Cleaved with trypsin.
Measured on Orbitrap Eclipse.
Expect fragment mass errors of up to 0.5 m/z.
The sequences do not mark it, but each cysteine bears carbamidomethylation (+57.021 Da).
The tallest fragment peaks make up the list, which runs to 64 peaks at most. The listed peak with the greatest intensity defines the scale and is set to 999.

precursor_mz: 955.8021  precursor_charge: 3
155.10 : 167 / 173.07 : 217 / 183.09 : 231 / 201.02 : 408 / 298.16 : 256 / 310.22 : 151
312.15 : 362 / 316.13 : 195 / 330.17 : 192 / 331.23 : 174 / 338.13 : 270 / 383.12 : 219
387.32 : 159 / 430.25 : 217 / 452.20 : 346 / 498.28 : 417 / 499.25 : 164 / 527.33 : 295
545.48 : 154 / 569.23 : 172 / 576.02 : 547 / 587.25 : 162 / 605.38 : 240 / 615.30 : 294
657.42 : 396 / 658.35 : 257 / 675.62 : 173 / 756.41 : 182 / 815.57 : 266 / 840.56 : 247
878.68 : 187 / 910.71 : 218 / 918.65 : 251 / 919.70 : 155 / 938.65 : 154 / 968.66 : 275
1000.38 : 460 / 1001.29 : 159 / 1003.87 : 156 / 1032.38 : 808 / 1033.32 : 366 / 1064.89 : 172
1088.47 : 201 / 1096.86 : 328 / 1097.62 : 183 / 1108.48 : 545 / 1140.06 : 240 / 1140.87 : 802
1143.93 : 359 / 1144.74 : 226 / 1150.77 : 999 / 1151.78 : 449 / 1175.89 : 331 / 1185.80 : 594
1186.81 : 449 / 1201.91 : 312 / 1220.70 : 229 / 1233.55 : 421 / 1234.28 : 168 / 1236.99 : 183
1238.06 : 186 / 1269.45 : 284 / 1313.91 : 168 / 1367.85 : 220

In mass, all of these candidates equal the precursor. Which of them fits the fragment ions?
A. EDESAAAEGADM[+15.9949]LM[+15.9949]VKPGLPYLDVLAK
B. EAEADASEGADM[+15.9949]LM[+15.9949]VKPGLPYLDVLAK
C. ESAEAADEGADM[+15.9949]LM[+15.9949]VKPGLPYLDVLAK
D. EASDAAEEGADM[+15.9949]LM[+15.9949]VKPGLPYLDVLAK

Answer B: EAEADASEGADM[+15.9949]LM[+15.9949]VKPGLPYLDVLAK.

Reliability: 0.99
Labelled peaks: a2 (173.07) | b2-H2O (183.09) | b2 (201.02) | b3-H2O (312.15) | b3 (330.17) | b4-H2O (383.12) | y4 (430.25) | b5-H2O (498.28) | b5-H2O isotope (499.25) | y5-H2O (527.33) | y5 (545.48) | b6-H2O (569.23) | b6 (587.25) | y12^2+ (657.42) | y16^2+ (910.71) | y8 (918.65) | y8 isotope (919.70) | y18^2+ (1003.87) | y19^2+ (1032.38) | y10 (1088.47) | y20^2+ (1096.86) | y21^2+ (1140.06) | y22^2+ (1175.89) | y11 (1185.80) | y11 isotope (1186.81) | y23^2+ (1233.55) | y12 (1313.91)